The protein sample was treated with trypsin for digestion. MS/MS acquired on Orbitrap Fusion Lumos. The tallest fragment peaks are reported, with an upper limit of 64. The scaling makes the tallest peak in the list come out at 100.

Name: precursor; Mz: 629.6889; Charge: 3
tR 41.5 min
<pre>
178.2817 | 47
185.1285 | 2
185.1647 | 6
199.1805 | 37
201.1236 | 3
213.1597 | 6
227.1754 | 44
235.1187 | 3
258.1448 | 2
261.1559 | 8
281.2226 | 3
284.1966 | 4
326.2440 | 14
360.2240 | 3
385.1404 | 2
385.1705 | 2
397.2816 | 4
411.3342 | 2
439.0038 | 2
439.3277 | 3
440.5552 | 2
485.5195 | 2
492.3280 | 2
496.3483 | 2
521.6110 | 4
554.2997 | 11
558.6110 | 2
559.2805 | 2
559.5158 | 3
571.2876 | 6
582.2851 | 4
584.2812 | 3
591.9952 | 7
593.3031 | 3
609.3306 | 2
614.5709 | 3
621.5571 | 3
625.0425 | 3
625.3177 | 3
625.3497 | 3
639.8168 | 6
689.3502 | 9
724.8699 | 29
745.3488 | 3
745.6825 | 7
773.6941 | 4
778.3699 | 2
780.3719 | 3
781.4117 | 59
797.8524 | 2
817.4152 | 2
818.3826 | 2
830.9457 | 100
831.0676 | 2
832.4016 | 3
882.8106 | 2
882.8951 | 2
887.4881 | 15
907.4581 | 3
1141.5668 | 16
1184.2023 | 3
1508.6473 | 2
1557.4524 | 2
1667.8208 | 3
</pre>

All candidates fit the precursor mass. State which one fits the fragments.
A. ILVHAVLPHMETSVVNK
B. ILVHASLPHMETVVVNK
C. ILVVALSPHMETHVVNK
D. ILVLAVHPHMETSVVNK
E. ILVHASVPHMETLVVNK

Pick D, ILVLAVHPHMETSVVNK.

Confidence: firm
Fragment annotation:
mz,ion
830.9457,y(15)²⁺
781.4117,y(14)²⁺
227.1754,b(2)
199.1805,a(2)
724.8699,y(13)²⁺
1141.5668,y(10)
887.4881,y(16)²⁺
326.2440,b(3)
554.2997,y(15)³⁺
689.3502,y(12)²⁺
261.1559,y(2)
591.9952,y(16)³⁺
571.2876,y(10)²⁺
185.1647,LV-CO internal
639.8168,y(11)²⁺
213.1597,LV internal
284.1966,VLA internal
397.2816,LVLA internal
235.1187,HP internal
907.4581,y(8)
439.3277,b(4)
360.2240,y(3)
411.3342,a(4)
185.1285,LA internal